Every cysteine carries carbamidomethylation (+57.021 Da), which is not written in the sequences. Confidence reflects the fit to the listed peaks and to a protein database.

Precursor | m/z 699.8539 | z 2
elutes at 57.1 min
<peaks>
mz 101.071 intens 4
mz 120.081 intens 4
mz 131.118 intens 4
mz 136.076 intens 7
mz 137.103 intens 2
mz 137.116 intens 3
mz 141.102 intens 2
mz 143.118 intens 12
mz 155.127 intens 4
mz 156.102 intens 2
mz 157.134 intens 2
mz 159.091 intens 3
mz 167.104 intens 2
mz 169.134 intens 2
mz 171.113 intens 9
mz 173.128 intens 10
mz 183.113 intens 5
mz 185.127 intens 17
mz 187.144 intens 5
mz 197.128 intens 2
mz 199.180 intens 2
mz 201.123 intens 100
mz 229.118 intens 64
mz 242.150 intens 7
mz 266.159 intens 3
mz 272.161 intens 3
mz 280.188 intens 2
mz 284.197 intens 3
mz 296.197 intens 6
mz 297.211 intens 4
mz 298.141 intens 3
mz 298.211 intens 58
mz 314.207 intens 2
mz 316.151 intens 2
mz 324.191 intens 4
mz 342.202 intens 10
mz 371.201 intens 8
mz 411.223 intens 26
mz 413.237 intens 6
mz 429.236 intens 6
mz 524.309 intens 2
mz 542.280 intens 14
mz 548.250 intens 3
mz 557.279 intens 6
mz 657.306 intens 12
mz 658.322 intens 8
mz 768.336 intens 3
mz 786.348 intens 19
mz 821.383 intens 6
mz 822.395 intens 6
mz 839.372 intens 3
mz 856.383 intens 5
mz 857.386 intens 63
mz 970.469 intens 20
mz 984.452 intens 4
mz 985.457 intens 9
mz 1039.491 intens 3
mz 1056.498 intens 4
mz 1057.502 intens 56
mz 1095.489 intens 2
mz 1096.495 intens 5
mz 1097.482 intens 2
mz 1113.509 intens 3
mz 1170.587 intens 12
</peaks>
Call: DIISIAEDEDLR(+10)
Assignment confidence: firm, 99%
Lower-ranked matches: n/a
Modifications: a heavy SILAC label on R12 | Elemental formula: C52[13C]6H97N11[15N]4O24 | Error: +1.3 ppm | Explained intensity: 73% | Bond coverage: 10 of 11 | Source protein: X-ray repair cross-complementing protein 6 (XRCC6, P12956) | Taxon: Homo sapiens | Stretches of unproven order: D1-I2
Peak identities: y1+ 185.127 | y2+ 298.211 | y3+ 413.237 | y4+ 542.280 | y5+ 657.306 | y6+ 786.348 | y7+ 857.386 | y8+ 970.469 | y9+ 1057.502 | y10+ 1170.587 | b2+ 229.118 | b3+ 342.202 | b4+ 429.236 | y6-H2O+ 768.336 | y7-H2O+ 839.372 | y9-H2O+ 1039.491 | b3-H2O+ 324.191 | b4-H2O+ 411.223 | b5-H2O+ 524.309 | a2+ 201.123 | a3+ 314.207 | internal SIA 272.161

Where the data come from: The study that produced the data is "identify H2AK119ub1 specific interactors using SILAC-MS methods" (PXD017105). The sample was obtained from Homo sapiens. Sample conditions: strain: HEK293T; material: nuclear extract pull-down; extract: mononucleosome pull-down, in-gel digest; bait: H2AK119ub1 mononucleosome and unmodified H2A mononucleosome mixed. Enzymatic digestion was performed using trypsin. These are HCD spectra acquired on Q Exactive.